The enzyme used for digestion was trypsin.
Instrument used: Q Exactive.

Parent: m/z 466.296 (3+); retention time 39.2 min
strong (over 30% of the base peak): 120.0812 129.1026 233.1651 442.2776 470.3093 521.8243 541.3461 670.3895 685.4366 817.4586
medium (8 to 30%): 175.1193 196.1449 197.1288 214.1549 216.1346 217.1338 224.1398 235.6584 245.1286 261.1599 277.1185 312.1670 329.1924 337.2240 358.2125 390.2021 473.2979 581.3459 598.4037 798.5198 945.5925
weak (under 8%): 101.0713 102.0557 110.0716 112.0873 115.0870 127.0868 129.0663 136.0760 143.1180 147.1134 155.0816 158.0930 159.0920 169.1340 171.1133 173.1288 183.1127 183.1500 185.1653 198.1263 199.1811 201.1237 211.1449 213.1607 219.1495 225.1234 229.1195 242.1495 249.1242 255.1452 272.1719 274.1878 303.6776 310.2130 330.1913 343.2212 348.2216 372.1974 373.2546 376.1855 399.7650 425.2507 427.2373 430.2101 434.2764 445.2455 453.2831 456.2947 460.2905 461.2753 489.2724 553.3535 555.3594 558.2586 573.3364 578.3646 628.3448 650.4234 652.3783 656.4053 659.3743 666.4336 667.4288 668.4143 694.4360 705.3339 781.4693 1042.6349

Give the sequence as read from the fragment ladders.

The precursor is at m/z 466.296, its charge is 3+, and its neutral mass is 1395.866 Da.

y ions in order from the C-terminus, measured from water plus a proton (19.018):
y1 175.1193: +156.1015 = R
y2 274.1878: +99.0685 = V
y3 373.2546: +99.0668 = V
y4 470.3093: +97.0547 = P
y5 598.4037: +128.0944 = K
y6 685.4366: +87.0329 = S
y7 798.5198: +113.0832 = L/I
y8 945.5925: +147.0727 = F
y9 1042.6349: +97.0424 = P
Difference between MH+ and the last y ion: 354.24 = an unassigned stretch

Partial sequence: [354.24 Da]PFLSKPVVR. Read L as L or I.

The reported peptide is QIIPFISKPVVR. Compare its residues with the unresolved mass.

- QII: calculated 354.227, observed 354.24
Calculated mass 1395.860 Da; observed 1395.866 Da.

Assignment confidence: 99%
Peaks accounted for: 175.12 is y1 | 274.19 is y2 | 373.25 is y3 | 470.31 is y4 | 235.66 is y4^2+ | 598.40 is y5 | 685.44 is y6 | 343.22 is y6^2+ | 798.52 is y7 | 399.77 is y7^2+ | 945.59 is y8 | 473.30 is y8^2+ | 1042.63 is y9 | 521.82 is y9^2+ | 348.22 is y9^3+ | 578.36 is y10^2+ | 242.15 is b2 | 158.09 is y1-NH3 | 453.28 is y4-NH3 | 667.43 is y6-H2O | 668.41 is y6-NH3 | 224.14 is b2-H2O | 225.12 is b2-NH3 | 337.22 is b3-H2O | 434.28 is b4-H2O | 581.35 is b5-H2O | 694.44 is b6-H2O | 101.07 is a1 | 214.15 is a2 | 460.29 is parent-H2O^3+ | 169.13 is internal-PV-CO | 173.13 is internal-IS-CO | 183.11 is internal-IS-H2O | 183.15 is internal-IP-CO | 197.13 is internal-PV | 201.12 is internal-IS | 211.14 is internal-IP | 216.13 is internal-SK | 217.13 is internal-PF-CO | 233.17 is internal-FI-CO | 245.13 is internal-PF | 261.16 is internal-FI | 358.21 is internal-IPF | 445.25 is internal-PFIS | 573.34 is internal-PFISK | 670.39 is internal-PFISKP | 112.09 is immonium R-NH3 | 120.08 is immonium F